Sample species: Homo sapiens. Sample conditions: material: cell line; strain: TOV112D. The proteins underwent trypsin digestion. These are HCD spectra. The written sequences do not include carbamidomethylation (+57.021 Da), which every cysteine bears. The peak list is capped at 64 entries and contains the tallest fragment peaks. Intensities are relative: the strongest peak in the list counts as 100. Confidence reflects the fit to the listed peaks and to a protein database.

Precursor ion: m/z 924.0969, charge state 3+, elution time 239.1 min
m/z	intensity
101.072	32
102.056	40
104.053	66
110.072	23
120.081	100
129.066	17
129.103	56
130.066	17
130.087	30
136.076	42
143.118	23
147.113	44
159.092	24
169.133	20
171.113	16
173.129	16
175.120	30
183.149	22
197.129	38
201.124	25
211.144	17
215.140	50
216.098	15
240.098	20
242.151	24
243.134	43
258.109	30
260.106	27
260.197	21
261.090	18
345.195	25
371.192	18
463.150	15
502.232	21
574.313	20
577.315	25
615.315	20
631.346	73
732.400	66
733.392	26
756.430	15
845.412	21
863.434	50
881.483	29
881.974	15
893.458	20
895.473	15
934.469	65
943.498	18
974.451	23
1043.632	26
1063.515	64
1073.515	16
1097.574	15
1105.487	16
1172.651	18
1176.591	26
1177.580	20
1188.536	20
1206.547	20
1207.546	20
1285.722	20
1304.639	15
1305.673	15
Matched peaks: y(1) at 147.11 | y(2) at 260.20 | y(5) at 574.31 | y(6) at 631.35 | y(7) at 732.40 | y(8) at 863.43 | y(9) at 934.47 | y(10) at 1063.52 | y(11) at 1176.59 | y(12) at 1304.64 | b(3) at 260.11 | b(5) at 502.23 | b(6) at 615.32 | b(8) at 845.41 | b(9) at 974.45 | b(10) at 1105.49 | b(11) at 1206.55 | y(1)-H2O at 129.10 | y(1)-NH3 at 130.09 | b(11)-H2O at 1188.54 | int TGG at 216.10 | int AGI at 242.15 | int EQL at 371.19 | Imm-Q at 101.07 | Imm-E at 102.06 | Imm-M at 104.05 | b(11) iso1 at 1207.55
Candidate peptides:
1. MAGIEITEEMTMEQLEAMTGGEQLK (high)
Theoretical neutral mass: 2769.2581 Da
Precursor error: +3.9 ppm
Species: Homo sapiens
Residues the ladder does not order: M1-G3, I4-E5, T7-E8, M12-E13, G21-Q23